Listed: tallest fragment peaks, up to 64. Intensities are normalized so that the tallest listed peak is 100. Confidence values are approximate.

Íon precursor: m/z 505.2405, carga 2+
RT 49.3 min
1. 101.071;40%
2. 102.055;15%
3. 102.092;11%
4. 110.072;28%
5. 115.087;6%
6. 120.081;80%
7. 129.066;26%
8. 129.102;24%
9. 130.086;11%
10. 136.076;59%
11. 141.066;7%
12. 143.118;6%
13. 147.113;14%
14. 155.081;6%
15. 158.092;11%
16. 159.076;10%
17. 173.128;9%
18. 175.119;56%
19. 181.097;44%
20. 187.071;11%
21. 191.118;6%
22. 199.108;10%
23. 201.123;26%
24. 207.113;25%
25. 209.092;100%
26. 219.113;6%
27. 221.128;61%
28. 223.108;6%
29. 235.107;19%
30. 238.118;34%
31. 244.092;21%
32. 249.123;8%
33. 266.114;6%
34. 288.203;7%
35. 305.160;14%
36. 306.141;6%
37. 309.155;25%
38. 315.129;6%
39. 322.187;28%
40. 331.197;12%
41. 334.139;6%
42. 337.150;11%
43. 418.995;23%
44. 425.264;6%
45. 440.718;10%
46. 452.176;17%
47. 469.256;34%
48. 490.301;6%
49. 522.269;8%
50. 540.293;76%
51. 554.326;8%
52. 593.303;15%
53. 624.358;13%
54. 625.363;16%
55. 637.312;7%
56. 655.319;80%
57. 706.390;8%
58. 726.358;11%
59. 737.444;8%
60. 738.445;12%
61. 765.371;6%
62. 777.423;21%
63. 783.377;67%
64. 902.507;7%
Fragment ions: 101.071 internal GA-CO, 102.055 a1, 120.081 imm. F, 129.066 internal GA, 155.081 internal PG, 158.092 y1-NH3, 159.076 internal AD-CO, 175.119 y1, 187.071 internal AD, 191.118 internal AF-CO, 199.108 a2, 209.092 b2-H2O, 219.113 internal AF, 244.092 internal GAD, 266.114 b3-H2O, 305.160 y2-NH3, 315.129 internal GADA, 322.187 y2, 334.139 internal DAF, 337.150 b4-H2O, 440.718 y8^2, 452.176 b5-H2O, 469.256 y3, 540.293 y4, 637.312 y5-H2O, 655.319 y5, 726.358 y6, 765.371 y7-H2O, 783.377 y7
Rank 1: EPGADAFFR, 0.99
Chemical formula: C46H64N12O14
Mass error: -0.0 ppm
Explained intensity: 56%
Cleavages seen: 8 of 8
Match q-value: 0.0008
Protein match: Zinc finger and BTB domain-containing protein 40 (ZBTB40, Q9NUA8)
Location: 557-565
Protein's organism: Homo sapiens
Stretches of unproven order: none

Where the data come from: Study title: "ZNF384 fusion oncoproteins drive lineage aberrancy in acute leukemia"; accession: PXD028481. The sample was taken from Homo sapiens. Digestion enzyme: trypsin. Fragment spectra were generated by HCD and measured on Q Exactive.